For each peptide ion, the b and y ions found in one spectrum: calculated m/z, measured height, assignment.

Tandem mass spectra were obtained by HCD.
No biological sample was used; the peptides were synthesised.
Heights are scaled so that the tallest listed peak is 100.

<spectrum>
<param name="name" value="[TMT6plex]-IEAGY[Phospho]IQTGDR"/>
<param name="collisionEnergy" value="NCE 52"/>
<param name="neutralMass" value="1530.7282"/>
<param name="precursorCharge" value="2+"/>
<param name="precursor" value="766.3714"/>
<peaks>
<Peak mz="175.119" intensity="100.0" ann="y1+"/>
<Peak mz="290.146" intensity="8.0" ann="y2+"/>
<Peak mz="343.254" intensity="44.0" ann="b1+"/>
<Peak mz="347.167" intensity="15.0" ann="y3+"/>
<Peak mz="448.215" intensity="9.0" ann="y4+"/>
<Peak mz="472.297" intensity="47.0" ann="b2+"/>
<Peak mz="543.334" intensity="25.0" ann="b3+"/>
<Peak mz="576.274" intensity="3.0" ann="y5+"/>
<Peak mz="600.355" intensity="53.0" ann="b4+"/>
<Peak mz="689.358" intensity="1.0" ann="y6+"/>
<Peak mz="843.385" intensity="6.0" ann="b5+"/>
</peaks>
</spectrum>

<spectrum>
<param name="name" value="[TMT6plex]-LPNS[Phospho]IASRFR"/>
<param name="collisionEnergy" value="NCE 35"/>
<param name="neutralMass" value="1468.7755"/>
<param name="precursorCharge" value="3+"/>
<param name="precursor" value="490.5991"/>
<peaks>
<Peak mz="175.119" intensity="32.0" ann="y1+"/>
<Peak mz="239.648" intensity="4.0" ann="y3++"/>
<Peak mz="283.164" intensity="14.0" ann="y4++"/>
<Peak mz="318.682" intensity="31.0" ann="y5++"/>
<Peak mz="322.187" intensity="12.0" ann="y2+"/>
<Peak mz="343.254" intensity="100.0" ann="b1+"/>
<Peak mz="375.224" intensity="50.0" ann="y6++"/>
<Peak mz="554.350" intensity="36.0" ann="b3+"/>
<Peak mz="565.320" intensity="8.0" ann="y4+"/>
<Peak mz="636.358" intensity="23.0" ann="y5+"/>
</peaks>
</spectrum>

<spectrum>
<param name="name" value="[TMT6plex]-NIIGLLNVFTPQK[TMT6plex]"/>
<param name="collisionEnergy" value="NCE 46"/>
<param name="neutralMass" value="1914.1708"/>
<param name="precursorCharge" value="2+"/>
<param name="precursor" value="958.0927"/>
<peaks>
<Peak mz="344.213" intensity="100.0" ann="b1+"/>
<Peak mz="376.276" intensity="25.0" ann="y1+"/>
<Peak mz="457.297" intensity="50.0" ann="b2+"/>
<Peak mz="504.334" intensity="6.0" ann="y2+"/>
<Peak mz="570.381" intensity="23.0" ann="b3+"/>
<Peak mz="601.387" intensity="32.0" ann="y3+"/>
<Peak mz="627.403" intensity="43.0" ann="b4+"/>
<Peak mz="702.435" intensity="5.0" ann="y4+"/>
<Peak mz="740.487" intensity="22.0" ann="b5+"/>
<Peak mz="849.503" intensity="2.0" ann="y5+"/>
<Peak mz="853.571" intensity="8.0" ann="b6+"/>
<Peak mz="967.614" intensity="9.0" ann="b7+"/>
<Peak mz="1066.682" intensity="1.0" ann="b8+"/>
</peaks>
</spectrum>

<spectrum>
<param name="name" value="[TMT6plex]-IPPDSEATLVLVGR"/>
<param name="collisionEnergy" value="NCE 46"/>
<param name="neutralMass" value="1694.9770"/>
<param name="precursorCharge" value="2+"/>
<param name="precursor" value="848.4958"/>
<peaks>
<Peak mz="175.119" intensity="82.0" ann="y1+"/>
<Peak mz="232.140" intensity="31.0" ann="y2+"/>
<Peak mz="331.209" intensity="36.0" ann="y3+"/>
<Peak mz="343.254" intensity="100.0" ann="b1+"/>
<Peak mz="440.307" intensity="6.0" ann="b2+"/>
<Peak mz="444.293" intensity="32.0" ann="y4+"/>
<Peak mz="543.361" intensity="26.0" ann="y5+"/>
<Peak mz="652.387" intensity="17.0" ann="b4+"/>
<Peak mz="656.445" intensity="20.0" ann="y6+"/>
<Peak mz="757.493" intensity="19.0" ann="y7+"/>
<Peak mz="828.530" intensity="32.0" ann="y8+"/>
<Peak mz="868.461" intensity="8.0" ann="b6+"/>
<Peak mz="939.498" intensity="5.0" ann="b7+"/>
<Peak mz="957.573" intensity="8.0" ann="y9+"/>
<Peak mz="1040.546" intensity="4.0" ann="b8+"/>
<Peak mz="1044.605" intensity="42.0" ann="y10+"/>
<Peak mz="1159.632" intensity="16.0" ann="y11+"/>
<Peak mz="1256.684" intensity="13.0" ann="y12+"/>
<Peak mz="1353.737" intensity="10.0" ann="y13+"/>
</peaks>
</spectrum>